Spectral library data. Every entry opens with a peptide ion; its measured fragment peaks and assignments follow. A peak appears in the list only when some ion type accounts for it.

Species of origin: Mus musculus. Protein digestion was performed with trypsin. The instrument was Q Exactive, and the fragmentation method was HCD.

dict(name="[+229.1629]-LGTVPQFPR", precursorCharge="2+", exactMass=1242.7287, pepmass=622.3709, mz_values=[230.170, 600.391, 255.145, 501.322, 226.118, 901.487, 120.081, 644.350, 825.501, 272.171, 373.186, 343.254, 315.259, 402.213, 572.396, 175.119, 627.324, 400.275, 158.092, 112.087, 797.507, 473.328, 743.417, 582.380, 944.575, 972.570, 483.312], intensity_values=[100, 86, 56, 49, 48, 44, 40, 34, 33, 30, 29, 24, 23, 23, 20, 19, 19, 13, 10, 10, 9, 9, 9, 9, 9, 8, 8], ann=["cleaved tag", "b4", "y2-17", "b3", "int. PQ", "y8", "imm. F", "y5", "b6", "y2", "int. PQF", "b1", "a1", "y3-17", "a4", "y1", "y5-17", "b2", "y1-17", "imm. R-17", "a6", "a3", "y6", "b4-18", "a7", "b7", "b3-18"])
Confidence: 99%

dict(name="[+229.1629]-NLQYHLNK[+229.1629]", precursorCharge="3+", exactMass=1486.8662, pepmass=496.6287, mz_values=[110.071, 585.355, 230.170, 490.318, 136.076, 603.402, 748.418, 457.296, 376.275, 344.213, 720.423, 557.361, 429.302, 473.292, 101.071, 223.155, 740.463, 370.734, 273.134, 251.150, 443.242, 301.129], intensity_values=[100, 44, 35, 32, 29, 25, 23, 17, 17, 14, 8, 7, 5, 5, 5, 4, 4, 4, 4, 3, 3, 3], ann=["imm. H", "b3", "cleaved tag", "y2", "imm. Y", "y3", "b4", "b2", "y1", "b1", "a4", "a3", "a2", "y2-17", "imm. Q", "int. HL-28", "y4", "y4(2+)", "int. YH-28", "int. HL", "b5(2+)", "int. YH"])
Confidence: 99%